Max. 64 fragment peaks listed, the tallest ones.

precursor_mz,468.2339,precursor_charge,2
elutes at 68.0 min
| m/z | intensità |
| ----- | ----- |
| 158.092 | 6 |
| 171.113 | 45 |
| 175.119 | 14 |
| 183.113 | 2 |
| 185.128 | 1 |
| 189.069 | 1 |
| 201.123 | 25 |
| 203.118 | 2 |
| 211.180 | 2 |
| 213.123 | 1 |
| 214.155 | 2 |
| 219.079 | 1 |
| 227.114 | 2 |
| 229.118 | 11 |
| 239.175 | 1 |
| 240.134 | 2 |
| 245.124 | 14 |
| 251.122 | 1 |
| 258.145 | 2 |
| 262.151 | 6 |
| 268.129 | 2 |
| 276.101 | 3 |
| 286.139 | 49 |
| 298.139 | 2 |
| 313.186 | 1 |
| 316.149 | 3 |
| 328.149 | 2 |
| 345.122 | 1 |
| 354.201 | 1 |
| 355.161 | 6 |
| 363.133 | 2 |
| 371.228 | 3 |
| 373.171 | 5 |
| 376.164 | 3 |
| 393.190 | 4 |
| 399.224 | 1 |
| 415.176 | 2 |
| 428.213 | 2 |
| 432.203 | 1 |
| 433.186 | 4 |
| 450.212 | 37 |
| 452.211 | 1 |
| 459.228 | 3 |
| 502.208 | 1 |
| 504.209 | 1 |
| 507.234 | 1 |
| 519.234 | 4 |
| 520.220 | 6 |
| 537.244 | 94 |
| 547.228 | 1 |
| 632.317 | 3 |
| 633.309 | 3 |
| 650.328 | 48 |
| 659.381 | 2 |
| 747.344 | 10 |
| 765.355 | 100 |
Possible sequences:
- GIDLSGMSR (99%)
Modifications: none
Calculated mass: 934.4542 Da
Mass error: -1.0 ppm
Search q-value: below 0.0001
Measured neutral mass: 934.453 Da
Residues whose order the peaks leave open: G1-I2
Fragment annotation:
* 175.119 = y1
* 262.151 = y2
* 393.190 = y3
* 450.212 = y4
* 537.244 = y5
* 650.328 = y6
* 765.355 = y7
* 171.113 = b2
* 286.139 = b3
* 399.224 = b4
* 158.092 = y1-NH3
* 245.124 = y2-NH3
* 376.164 = y3-NH3
* 432.203 = y4-H2O
* 433.186 = y4-NH3
* 519.234 = y5-H2O
* 520.220 = y5-NH3
* 632.317 = y6-H2O
* 747.344 = y7-H2O
* 268.129 = b3-H2O
* 258.145 = a3
* 371.228 = a4
* 459.228 = prec-H2O^2
* 183.113 = internal LS-H2O
* 189.069 = internal GM
* 201.123 = internal LS
* 219.079 = internal MS
* 229.118 = internal ID
* 276.101 = internal SGM
* 298.139 = internal DLS-H2O
* 316.149 = internal DLS
* 363.133 = internal SGMS
* 373.171 = internal DLSG

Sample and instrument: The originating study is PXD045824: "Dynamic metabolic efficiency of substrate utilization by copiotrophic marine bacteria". Species listed for the study: Alteromonas macleodii and Ruegeria pomeroyi DSS-3. Sample conditions: strain: DSS-3; material: cells; medium: acetate. The proteins had been digested by trypsin. The peptides were measured on Orbitrap Fusion.